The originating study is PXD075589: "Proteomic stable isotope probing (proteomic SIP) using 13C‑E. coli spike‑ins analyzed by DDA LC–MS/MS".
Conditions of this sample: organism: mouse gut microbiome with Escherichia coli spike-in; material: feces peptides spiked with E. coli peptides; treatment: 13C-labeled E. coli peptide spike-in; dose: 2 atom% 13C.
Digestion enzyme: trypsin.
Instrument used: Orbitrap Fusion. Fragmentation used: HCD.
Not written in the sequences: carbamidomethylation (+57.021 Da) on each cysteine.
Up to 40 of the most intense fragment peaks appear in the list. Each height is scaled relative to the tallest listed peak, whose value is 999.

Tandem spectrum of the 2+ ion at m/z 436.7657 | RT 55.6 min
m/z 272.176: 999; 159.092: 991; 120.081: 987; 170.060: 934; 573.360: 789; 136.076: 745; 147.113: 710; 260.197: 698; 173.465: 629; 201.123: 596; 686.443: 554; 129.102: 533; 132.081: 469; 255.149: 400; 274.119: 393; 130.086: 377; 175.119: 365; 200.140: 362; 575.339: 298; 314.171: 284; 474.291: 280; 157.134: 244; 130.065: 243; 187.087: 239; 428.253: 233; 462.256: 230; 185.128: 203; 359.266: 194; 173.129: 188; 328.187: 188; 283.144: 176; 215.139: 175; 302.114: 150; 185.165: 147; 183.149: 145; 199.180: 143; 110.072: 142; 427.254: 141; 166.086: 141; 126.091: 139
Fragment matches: y1 147.113, y2 260.197, y3 359.266, y4 474.291, y5 573.360, y6 686.443, y1-H2O 129.102, y1-NH3 130.086, a2 272.176, precursor-NH3++ 428.253, int. VDV 314.171, int. IVD 328.187, int. IVDV 427.254, imm W 159.092
Hits:
  WIVDVLK, probability 99%
PTMs: none
Theoretical neutral mass: 871.5167 Da
Precursor error: +0.1 ppm
Cleavages seen: 6 of 6
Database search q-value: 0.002
Neutral mass: 871.517 Da